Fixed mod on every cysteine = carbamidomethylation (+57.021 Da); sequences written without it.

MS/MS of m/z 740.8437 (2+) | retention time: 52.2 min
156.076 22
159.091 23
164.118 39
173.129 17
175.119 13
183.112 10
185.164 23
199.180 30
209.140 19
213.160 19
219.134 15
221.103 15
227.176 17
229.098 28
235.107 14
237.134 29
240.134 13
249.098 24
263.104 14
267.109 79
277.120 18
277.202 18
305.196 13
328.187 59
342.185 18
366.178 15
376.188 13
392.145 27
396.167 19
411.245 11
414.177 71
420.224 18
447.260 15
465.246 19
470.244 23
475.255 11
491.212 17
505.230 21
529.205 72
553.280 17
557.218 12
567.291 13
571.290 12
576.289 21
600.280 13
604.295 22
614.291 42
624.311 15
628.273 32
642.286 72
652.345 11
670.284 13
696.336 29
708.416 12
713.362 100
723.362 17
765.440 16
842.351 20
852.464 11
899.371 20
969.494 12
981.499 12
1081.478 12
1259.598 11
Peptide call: DPDQTDGLGLSYLS - likely
Observed mass: 1479.673 Da
Interpreted peaks: 219.134 -> y2 | 557.218 -> b5 | 842.351 -> b8 | 899.371 -> b9 | 1081.478 -> b11-H2O

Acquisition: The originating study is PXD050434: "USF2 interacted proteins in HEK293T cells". Sample organism: Homo sapiens. Sample details: strain: HEK293T; material: cells; genotype: overexpression of GFP-USF2; treatment: GFP-Trap pull-down (bait GFP-USF2); extract: GFP-Trap eluate. Protease: trypsin. Instrument: Orbitrap Exploris 240; fragmentation: HCD.